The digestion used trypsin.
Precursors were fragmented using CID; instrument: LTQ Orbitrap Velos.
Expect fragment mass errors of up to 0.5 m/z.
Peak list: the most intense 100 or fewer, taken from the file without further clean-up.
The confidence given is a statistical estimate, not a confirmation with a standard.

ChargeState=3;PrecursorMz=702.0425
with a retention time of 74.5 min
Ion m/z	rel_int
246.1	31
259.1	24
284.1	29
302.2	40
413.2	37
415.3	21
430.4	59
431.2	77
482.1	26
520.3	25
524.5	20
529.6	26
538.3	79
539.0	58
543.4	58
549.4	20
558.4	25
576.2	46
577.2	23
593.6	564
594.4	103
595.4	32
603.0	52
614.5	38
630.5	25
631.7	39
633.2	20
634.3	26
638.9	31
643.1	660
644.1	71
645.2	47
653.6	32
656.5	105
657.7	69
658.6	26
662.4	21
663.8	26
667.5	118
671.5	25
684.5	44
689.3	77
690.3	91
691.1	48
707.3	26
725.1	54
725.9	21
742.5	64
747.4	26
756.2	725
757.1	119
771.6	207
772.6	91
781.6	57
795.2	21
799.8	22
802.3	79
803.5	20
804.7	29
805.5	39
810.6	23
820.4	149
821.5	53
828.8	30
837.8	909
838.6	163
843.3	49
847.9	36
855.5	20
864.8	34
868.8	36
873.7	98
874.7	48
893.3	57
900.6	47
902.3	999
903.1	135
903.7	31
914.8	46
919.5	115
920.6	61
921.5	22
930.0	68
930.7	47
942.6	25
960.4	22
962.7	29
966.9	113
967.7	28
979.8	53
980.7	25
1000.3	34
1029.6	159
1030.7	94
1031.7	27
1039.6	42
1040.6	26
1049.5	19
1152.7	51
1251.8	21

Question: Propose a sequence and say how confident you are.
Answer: DGEEYLIVREEDILAIVK (very strong)

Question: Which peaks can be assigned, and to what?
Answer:
m/z 246.1: y_2+
m/z 302.2: b_3+
m/z 430.4: y_4+
m/z 431.2: b_4+
m/z 538.3: b_9++
m/z 543.4: y_5+
m/z 576.2: b_5-H2O+
m/z 577.2: b_5-H2O+ iso1
m/z 593.6: y_10++
m/z 643.1: y_11++
m/z 656.5: y_6+
m/z 667.5: b_11++
m/z 689.3: b_6-H2O+
m/z 690.3: b_6-NH3+ or y_12-H2O++
m/z 707.3: b_6+
m/z 756.2: y_13++
m/z 771.6: y_7+
m/z 772.6: y_7+ iso1
m/z 820.4: b_7+
m/z 821.5: b_7+ iso1
m/z 837.8: y_14++ or b_14++
m/z 873.7: b_15++
m/z 900.6: y_8+
m/z 902.3: y_15++
m/z 919.5: b_8+
m/z 920.6: b_8+ iso1
m/z 930.0: b_16++
m/z 966.9: y_16++
m/z 1029.6: y_9+
m/z 1030.7: y_9+ iso1

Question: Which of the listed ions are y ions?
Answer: y2, y4, y5, y6, y7, y8, y9, y10, y11, y13, y15 and y16.

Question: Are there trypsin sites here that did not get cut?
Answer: The chain stayed uncut after R9, which makes 1.

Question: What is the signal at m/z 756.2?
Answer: What appears at m/z 756.2 is y_13++, namely the last 13 residues (LIVREEDILAIVK), charge 2+.

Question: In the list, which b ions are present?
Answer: b3, b4, b6, b7, b8, b9, b11, b15 and b16.